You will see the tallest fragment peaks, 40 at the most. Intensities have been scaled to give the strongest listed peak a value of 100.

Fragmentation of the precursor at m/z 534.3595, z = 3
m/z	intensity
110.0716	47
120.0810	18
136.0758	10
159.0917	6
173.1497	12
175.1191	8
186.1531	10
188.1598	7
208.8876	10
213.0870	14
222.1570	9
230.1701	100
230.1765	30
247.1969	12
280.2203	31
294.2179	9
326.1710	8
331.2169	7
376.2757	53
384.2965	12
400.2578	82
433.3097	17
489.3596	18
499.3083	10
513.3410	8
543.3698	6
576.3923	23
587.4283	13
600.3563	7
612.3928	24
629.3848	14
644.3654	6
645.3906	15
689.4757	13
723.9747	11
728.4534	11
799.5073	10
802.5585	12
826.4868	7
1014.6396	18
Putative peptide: (tmt)-K(tmt)PDILSIK(tmt)
Posterior probability: 99%
Formula: C66[13C]12H136N13[15N]3O18 | Calculated mass: 1600.0532 Da | Precursor mass error: +2.2 ppm | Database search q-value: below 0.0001 | From protein: Protein downstream neighbor of Son (DONSON, Q9NYP3) | Residues: 376-383 | Organism: Homo sapiens | Neutral mass: 1600.057 Da
Ion assignments: tag ion at 230.1701 | b3^2+ at 400.2578 | y1 at 376.2757 | y3 at 576.3923 | y2 at 489.3596 | y7 at 1014.6396 | y4 at 689.4757 | b1 at 587.4283 | y5 at 802.5585 | y7-NH3^2+ at 499.3083 | b3 at 799.5073 | b1^2+ at 294.2179 | internal-PDI at 326.1710 | b5^2+ at 513.3410

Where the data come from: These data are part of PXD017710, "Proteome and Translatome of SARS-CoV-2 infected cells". The sample was obtained from Homo sapiens. Human cells were infected with SARS-CoV-2 and their proteome and translatome were profiled at 2, 6, 10 and 24 hours after infection. Samples were multiplexed with TMT labelling, with a bridge channel of control sample, and the pooled multiplex was fractionated by high-pH reversed-phase chromatography. enzyme=trypsin. Mass spectrometer Q Exactive HF, fragmentation HCD.